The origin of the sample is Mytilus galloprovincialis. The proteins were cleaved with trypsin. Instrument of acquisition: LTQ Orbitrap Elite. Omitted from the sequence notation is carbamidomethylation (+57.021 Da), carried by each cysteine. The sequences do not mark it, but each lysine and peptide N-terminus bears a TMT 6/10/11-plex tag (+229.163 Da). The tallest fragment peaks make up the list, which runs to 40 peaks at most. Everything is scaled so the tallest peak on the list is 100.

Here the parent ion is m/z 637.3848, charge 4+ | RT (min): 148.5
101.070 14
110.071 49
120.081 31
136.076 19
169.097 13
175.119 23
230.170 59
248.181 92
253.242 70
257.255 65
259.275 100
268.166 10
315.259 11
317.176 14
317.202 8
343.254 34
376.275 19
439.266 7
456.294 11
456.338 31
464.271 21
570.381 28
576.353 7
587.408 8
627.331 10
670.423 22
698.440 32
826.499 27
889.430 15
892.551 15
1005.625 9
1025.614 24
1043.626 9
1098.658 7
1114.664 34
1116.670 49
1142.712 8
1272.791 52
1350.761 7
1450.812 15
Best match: ILNQQLTNHIKDTLPALR
Est. probability: 0.99
Competing matches: -
Theoretical neutral mass: 2545.5110 Da; Share of listed intensity explained: 33%; Cleavages seen: 9 of 17; Organism: Mytilus galloprovincialis
Explained peaks: 175.119 -> y1; 456.294 -> y4; 670.423 -> y6; 1142.712 -> y8; 343.254 -> b1; 456.338 -> b2; 570.381 -> b3; 698.440 -> b4; 826.499 -> b5; 439.266 -> y4-NH3; 315.259 -> a1; 101.070 -> Imm-Q; 110.071 -> Imm-H; 230.170 -> tag ion